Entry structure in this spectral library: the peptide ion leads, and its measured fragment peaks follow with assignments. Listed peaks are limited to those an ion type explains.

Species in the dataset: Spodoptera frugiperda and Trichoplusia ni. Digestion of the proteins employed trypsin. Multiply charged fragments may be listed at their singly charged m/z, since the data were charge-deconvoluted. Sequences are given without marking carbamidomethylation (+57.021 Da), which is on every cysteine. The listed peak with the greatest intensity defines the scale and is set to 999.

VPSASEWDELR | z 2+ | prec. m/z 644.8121
157.097 <216> = int. PS-CO | 159.076 <62> = int. SA | 167.082 <140> = int. PS-H2O | 169.134 <240> = a2
175.119 <305> = y1 | 185.092 <247> = int. PS | 197.129 <176> = b2 | 238.119 <162> = int. PSA-H2O
256.129 <101> = int. PSA | 288.203 <251> = y2 | 417.245 <197> = y3 | 532.274 <105> = y4
718.352 <330> = y5 | 847.393 <160> = y6 | 934.426 <444> = y7 | 1005.463 <455> = y8
1074.484 <108> = y9-H2O | 1092.495 <999> = y9 | 1171.534 <67> = y10-H2O | 1189.549 <516> = y10
Est. probability: 99%

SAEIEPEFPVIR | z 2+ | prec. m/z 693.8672
120.081 <43> = imm. F | 131.082 <219> = a2 | 159.077 <435> = b2 | 169.134 <28> = int. PV-CO
175.119 <125> = y1 | 197.129 <112> = int. PV | 199.108 <30> = int. EP-CO | 201.087 <70> = int. AE
215.139 <105> = int. EI-CO | 225.124 <40> = int. EI-H2O | 227.103 <67> = int. EP | 243.134 <88> = int. EI
260.123 <36> = a3 | 270.109 <54> = b3-H2O | 271.176 <25> = y2-NH3 | 288.119 <526> = b3
373.209 <41> = a4 | 374.171 <45> = int. PEF | 401.204 <52> = b4 | 467.298 <58> = y4-NH3
484.325 <140> = y4 | 631.393 <237> = y5 | 760.436 <46> = y6 | 840.465 <30> = y7-NH3
857.488 <999> = y7 | 968.519 <64> = y8-H2O | 986.530 <240> = y8 | 1099.615 <93> = y9
Est. probability: 99%

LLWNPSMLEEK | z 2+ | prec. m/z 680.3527
129.102 <194> = y1-H2O | 130.086 <152> = y1-NH3 | 147.113 <269> = y1 | 159.091 <999> = imm. W
199.180 <548> = a2 | 227.175 <186> = b2 | 258.145 <98> = y2-H2O | 276.154 <122> = y2
301.129 <166> = int. WN | 316.131 <108> = int. PSM | 387.189 <130> = y3-H2O | 429.217 <75> = int. PSML
518.283 <120> = y4 | 558.257 <102> = y9-H2O++ | 649.320 <113> = y5 | 736.350 <115> = y6
833.404 <833> = y7 | 947.447 <218> = y8 | 1133.528 <142> = y9
Est. probability: 99%

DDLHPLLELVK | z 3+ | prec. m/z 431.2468
110.072 <999> = imm. H | 129.102 <548> = y1-H2O | 130.086 <474> = y1-NH3 | 147.113 <791> = y1
183.149 <158> = int. PL-CO | 203.066 <276> = a2 | 211.144 <128> = int. PL | 215.139 <93> = int. LE-CO
223.155 <167> = int. LH-CO | 231.061 <175> = b2 | 235.121 <98> = int. HP | 243.134 <257> = int. LE
246.181 <266> = y2 | 251.150 <563> = int. LH | 324.228 <98> = int. PLL | 356.218 <110> = int. LLE
359.264 <197> = y3 | 366.176 <200> = int. DLH | 453.270 <293> = int. PLLE | 470.298 <205> = y4-H2O
481.202 <89> = b4 | 488.307 <269> = y4 | 566.354 <226> = int. PLLEL | 601.396 <156> = y5
811.528 <559> = y7
Est. probability: 99%